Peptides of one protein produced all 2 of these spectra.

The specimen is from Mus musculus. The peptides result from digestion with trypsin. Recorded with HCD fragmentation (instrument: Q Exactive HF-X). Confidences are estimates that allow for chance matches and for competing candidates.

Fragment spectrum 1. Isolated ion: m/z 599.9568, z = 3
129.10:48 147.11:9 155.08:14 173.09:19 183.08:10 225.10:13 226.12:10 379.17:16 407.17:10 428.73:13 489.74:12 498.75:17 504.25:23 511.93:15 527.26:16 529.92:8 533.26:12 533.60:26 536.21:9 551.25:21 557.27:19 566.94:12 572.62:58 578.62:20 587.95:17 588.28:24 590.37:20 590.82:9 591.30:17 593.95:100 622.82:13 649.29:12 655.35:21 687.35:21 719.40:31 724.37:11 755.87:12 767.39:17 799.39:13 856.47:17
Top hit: EASHELM[+15.9949]QHELRSSK (confidence 99%)
Annotated peaks:
mz,ion
129.10,y1-H2O
147.11,y1
173.09,a2
183.08,b2-H2O
225.10,internal-SH
407.17,b4-H2O
428.73,y7(2+)
504.25,y12(3+)
533.26,y13(3+)
536.21,b5-H2O
557.27,y9-H2O(2+)
578.62,prec-CH4SO(3+)
590.37,y5
593.95,prec-H2O(3+)
622.82,y10(2+)
649.29,b6-H2O
655.35,y11-CH4SO(2+)
687.35,y11(2+)
719.40,y6
755.87,y12(2+)
767.39,y13-CH4SO(2+)
799.39,y13(2+)
856.47,y7

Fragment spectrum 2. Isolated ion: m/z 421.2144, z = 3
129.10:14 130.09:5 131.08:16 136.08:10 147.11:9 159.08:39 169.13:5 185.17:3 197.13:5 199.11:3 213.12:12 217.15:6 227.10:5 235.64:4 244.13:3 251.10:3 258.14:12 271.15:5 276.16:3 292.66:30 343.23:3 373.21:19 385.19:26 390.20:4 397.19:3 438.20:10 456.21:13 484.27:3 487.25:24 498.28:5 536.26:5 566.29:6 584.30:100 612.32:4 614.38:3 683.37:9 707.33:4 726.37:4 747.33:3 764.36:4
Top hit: NRNLGGNYPEK (confidence 99%)
Annotated peaks:
mz,ion
129.10,y1-H2O
130.09,y1-NH3
136.08,imm Y
147.11,y1
258.14,y2-H2O
271.15,b2
276.16,y2
373.21,y3
385.19,b3
498.28,b4
612.32,b6
707.33,y6
726.37,b7
747.33,y7-NH3
764.36,y7

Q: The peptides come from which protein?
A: E3 ubiquitin-protein ligase RBBP6 (Rbbp6, P97868).